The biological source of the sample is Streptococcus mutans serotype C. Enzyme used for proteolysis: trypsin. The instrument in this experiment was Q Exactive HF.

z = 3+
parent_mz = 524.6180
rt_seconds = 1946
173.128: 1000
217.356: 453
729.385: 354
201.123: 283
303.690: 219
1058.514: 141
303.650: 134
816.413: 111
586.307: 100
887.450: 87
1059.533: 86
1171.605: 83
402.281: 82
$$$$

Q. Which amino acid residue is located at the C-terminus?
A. That is arginine (R).

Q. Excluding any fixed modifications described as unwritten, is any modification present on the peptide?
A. Negative.

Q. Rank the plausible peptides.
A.
- TVTVIGNASPDDKVR - confident, 99%

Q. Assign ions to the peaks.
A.
  402.281 y(3)
  729.385 y(6)
  816.413 y(7)
  887.450 y(8)
  1058.514 y(10)
  1171.605 y(11)
  586.307 y(11)(2+)
  201.123 b(2)
  173.128 a(2)

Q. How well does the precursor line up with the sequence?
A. Calculation gives m/z 524.6178, hence an error of +0.4 ppm.

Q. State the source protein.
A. DNA-directed RNA polymerase subunit beta (rpoB, Q8DS46), residues 364 to 378.